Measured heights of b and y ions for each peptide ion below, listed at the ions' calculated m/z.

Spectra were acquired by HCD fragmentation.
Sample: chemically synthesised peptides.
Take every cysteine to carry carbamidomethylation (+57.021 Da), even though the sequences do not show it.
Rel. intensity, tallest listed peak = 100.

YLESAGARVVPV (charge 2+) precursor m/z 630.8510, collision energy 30
215.14 4 y2+
277.15 62 b2+
406.20 17 b3+
493.23 5 b4+
564.27 2 b5+
569.38 34 y5+
621.29 3 b6+
640.41 20 y6+
692.33 3 b7+
697.44 100 y7+
768.47 38 y8+
855.50 70 y9+
984.55 85 y10+
1097.63 5 y11+

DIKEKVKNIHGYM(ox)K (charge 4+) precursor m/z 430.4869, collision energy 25
147.11 4 y1+
229.12 7 b2+
326.15 2 y5++
336.18 2 y8+++
357.21 4 b3+
369.20 9 y9+++
402.57 29 b10+++
411.90 13 y10+++
421.58 2 b11+++
439.71 2 y7++
454.91 6 y11+++
475.93 5 b12+++
486.26 5 b4+
497.61 100 y12+++
503.76 11 y8++
514.23 20 y4+
524.94 8 b13+++
534.82 2 b9++
535.30 6 y13+++
553.29 5 y9++
614.35 2 b5+
617.34 8 y10++
651.29 2 y5+
681.86 4 y11++

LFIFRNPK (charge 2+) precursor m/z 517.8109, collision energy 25
147.11 8 y1+
244.17 18 y2+
261.16 67 b2+
331.19 2 y5++
358.21 4 y3+
374.24 9 b3+
387.73 45 y6++
396.23 3 b6++
444.76 1 b7++
461.27 57 y7++
514.31 12 y4+
661.38 53 y5+
677.41 4 b5+
774.46 100 y6+
791.46 28 b6+
921.53 18 y7+

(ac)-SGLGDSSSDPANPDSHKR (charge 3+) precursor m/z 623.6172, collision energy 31
175.12 10 y1+
187.07 2 b2+
300.16 25 b3+
303.21 5 y2+
357.18 7 b4+
370.20 9 y6++
427.22 10 y7++
440.27 4 y3+
462.74 3 y8++
472.20 2 b5+
511.26 94 y9++
527.30 22 y4+
559.24 2 b6+
568.78 6 y10++
612.29 14 y11++
642.33 4 y5+
655.81 18 y12++
699.32 36 y13++
739.38 64 y6+
756.84 20 y14++
785.35 100 y15++
841.89 2 y16++
853.43 18 y7+
870.40 3 y17++
924.46 7 y8+
1021.52 47 y9+
1136.54 5 y10+
1223.58 2 y11+

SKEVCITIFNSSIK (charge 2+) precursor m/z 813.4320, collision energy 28
147.11 16 y1+
216.13 69 b2+
260.20 8 y2+
345.18 64 b3+
347.23 8 y3+
434.26 11 y4+
444.25 50 b4+
548.30 18 y5+
604.28 20 b5+
640.32 1 b11++
695.37 44 y6+
717.36 33 b6+
769.92 11 y13++
808.46 26 y7+
818.41 13 b7+
909.50 89 y8+
931.49 17 b8+
1022.59 43 y9+
1078.56 7 b9+
1182.62 100 y10+
1192.60 4 b10+
1281.69 57 y11+
1366.67 5 b12+
1410.73 43 y12+
1479.75 3 b13+

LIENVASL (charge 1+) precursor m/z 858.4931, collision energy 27
219.13 5 y2+
227.18 37 b2+
290.17 7 y3+
356.22 22 b3+
389.24 3 y4+
470.26 70 b4+
503.28 6 y5+
569.33 100 b5+
632.33 6 y6+
640.37 33 b6+
727.40 15 b7+
745.41 1 y7+

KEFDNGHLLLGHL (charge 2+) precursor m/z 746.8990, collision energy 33
132.10 4 y1+
258.14 16 b2+
269.16 100 y2+
326.18 88 y3+
405.21 12 b3+
414.69 20 b7++
439.27 46 y4+
471.23 27 b8++
487.28 5 y9++
520.24 20 b4+
527.77 14 b9++
544.80 3 y10++
552.35 35 y5+
584.31 4 b10++
612.82 4 b11++
618.33 18 y11++
634.28 5 b5+
665.43 21 y6+
681.35 21 b12++
682.85 8 y12++
691.30 4 b6+
802.49 11 y7+
828.36 23 b7+
859.51 13 y8+
941.45 27 b8+
973.56 14 y9+
1054.53 24 b9+
1088.58 11 y10+
1167.62 21 b10+
1224.64 28 b11+
1235.65 14 y11+
1364.70 6 y12+

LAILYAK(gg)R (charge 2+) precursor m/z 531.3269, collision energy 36
175.12 13 y1+
185.13 38 b2+
298.21 19 b3+
326.18 1 y4++
382.72 2 y5++
411.30 1 b4+
417.26 7 y2+
488.29 27 y3+
651.36 100 y4+
764.44 84 y5+
877.53 30 y6+
948.56 16 y7+

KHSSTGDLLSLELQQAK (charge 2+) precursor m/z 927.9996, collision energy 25
266.16 18 b2+
713.32 9 b7+
819.43 9 b15++
854.95 27 b16++
863.95 100 y16++
916.51 18 y8+
939.49 9 b9+
1142.68 9 y10+
1589.84 27 y15+

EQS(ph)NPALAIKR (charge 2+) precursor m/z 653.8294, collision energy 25
175.12 23 y1+
258.11 11 b2+
303.21 21 y2+
384.76 11 y7++
416.30 19 y3+
425.11 7 b3+
441.78 18 y8++
487.34 38 y4+
525.28 21 y9++
539.15 7 b4+
589.31 9 y10++
600.42 21 y5+
671.46 8 y6+
768.51 100 y7+
882.55 25 y8+
1049.55 14 y9+

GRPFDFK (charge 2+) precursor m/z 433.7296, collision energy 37
147.11 41 y1+
214.13 26 b2+
294.18 27 y2+
311.18 1 b3+
409.21 2 y3+
458.25 8 b4+
573.28 100 b5+
653.33 3 y5+
720.35 2 b6+

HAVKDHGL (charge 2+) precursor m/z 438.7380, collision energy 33
132.10 3 y1+
189.12 10 y2+
209.10 100 b2+
308.17 14 b3+
326.18 42 y3+
344.68 53 b6++
370.21 4 y7++
373.19 33 b7++
441.21 20 y4+
551.29 38 b5+
569.30 26 y5+
668.37 45 y6+
688.35 6 b6+
739.41 54 y7+

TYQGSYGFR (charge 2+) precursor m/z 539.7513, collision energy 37
175.12 24 y1+
265.12 11 b2+
271.64 2 y4++
322.19 5 y2+
379.21 31 y3+
393.18 2 b3+
542.27 15 y4+
629.30 17 y5+
686.33 100 y6+
814.38 93 y7+
977.45 5 y8+